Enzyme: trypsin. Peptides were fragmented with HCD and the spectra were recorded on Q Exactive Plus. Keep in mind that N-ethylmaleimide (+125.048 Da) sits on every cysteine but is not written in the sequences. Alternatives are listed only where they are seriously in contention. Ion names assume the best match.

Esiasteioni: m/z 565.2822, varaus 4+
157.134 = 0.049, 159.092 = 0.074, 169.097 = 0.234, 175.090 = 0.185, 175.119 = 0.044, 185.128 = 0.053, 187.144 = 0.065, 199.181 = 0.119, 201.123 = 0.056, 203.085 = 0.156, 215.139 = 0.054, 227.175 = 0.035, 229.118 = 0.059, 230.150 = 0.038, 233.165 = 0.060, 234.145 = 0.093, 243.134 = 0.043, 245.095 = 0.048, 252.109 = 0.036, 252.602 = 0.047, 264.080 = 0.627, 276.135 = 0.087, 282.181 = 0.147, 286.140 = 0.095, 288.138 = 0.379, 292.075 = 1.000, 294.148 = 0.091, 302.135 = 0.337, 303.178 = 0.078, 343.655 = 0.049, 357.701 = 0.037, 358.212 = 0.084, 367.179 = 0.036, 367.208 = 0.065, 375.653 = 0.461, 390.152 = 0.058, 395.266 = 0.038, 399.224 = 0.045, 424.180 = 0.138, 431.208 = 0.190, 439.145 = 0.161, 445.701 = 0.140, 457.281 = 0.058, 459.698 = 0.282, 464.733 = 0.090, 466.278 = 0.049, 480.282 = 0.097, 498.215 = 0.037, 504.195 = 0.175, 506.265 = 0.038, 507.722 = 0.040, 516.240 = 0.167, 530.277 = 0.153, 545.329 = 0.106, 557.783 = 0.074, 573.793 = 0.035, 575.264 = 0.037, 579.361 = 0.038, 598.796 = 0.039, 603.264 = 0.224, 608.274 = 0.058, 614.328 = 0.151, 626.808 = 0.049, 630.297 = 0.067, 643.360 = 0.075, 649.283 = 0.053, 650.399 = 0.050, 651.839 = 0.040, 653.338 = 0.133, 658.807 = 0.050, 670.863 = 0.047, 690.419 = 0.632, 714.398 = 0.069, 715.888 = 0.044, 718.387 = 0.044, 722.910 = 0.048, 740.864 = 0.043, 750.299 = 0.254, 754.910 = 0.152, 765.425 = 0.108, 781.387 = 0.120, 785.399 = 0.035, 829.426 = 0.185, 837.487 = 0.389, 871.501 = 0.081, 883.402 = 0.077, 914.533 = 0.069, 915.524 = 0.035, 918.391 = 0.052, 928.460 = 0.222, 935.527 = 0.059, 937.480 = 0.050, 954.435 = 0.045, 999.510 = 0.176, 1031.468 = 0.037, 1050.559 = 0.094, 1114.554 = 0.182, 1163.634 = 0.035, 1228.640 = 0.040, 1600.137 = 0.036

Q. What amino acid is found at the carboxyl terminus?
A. The residue is lysine (K).

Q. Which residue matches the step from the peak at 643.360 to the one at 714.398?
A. A residue mass of 71.037, that of alanine (A), matches the observed gap of 71.038.

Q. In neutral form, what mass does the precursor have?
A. 2257.100 Da, where the mass equals 4 times (m/z − 1.00728).

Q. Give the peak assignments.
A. y2 +M(+15.99)K 294.148; y3 +H 431.208; y4 +V 530.277; y5 +L 643.360; y6 +A 714.398; y6²⁺ 357.701; y7 +D 829.426; y10 +DGI 1114.554; y10²⁺ 557.783; y11²⁺ +I 614.328; y12²⁺ +I 670.863; y14²⁺ +PA 754.910; b3 +DHH 390.152; b4 +N 504.195; b4²⁺ 252.602; b5 +V 603.264; b5²⁺ 302.135; b6 +M(+15.99) 750.299; b6²⁺ 375.653; b7²⁺ +P 424.180; b8 +A 918.391; b8²⁺ 459.698; b9 +I 1031.468; b9²⁺ 516.240; b11²⁺ +ID 630.297; b12²⁺ +G 658.807; y2-CH4SO 230.150; y2-H2O 276.135; y3-CH4SO 367.208; y4-CH4SO 466.278; y5-CH4SO 579.361; y6-CH4SO 650.399; y7-CH4SO 765.425; y9-CH4SO 935.527; y10-CH4SO 1050.559; y14-CH4SO²⁺ 722.910; b9-NH3²⁺ 507.722; PAI internal 282.181; IDG internal 286.140; PAII internal 395.266; IIDG internal 399.224; HNVM(+15.99) internal 498.215

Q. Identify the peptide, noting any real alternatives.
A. DHHNVM(+15.99)PAIIDGIDALVHM(+15.99)K - 0.99

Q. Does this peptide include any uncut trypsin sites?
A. No, none.

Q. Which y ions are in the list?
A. y2, y3, y4, y5, y6, y7, y10, y11, y12 and y14.

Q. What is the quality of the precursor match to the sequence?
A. Calculated m/z: 565.2819; error: +0.6 ppm.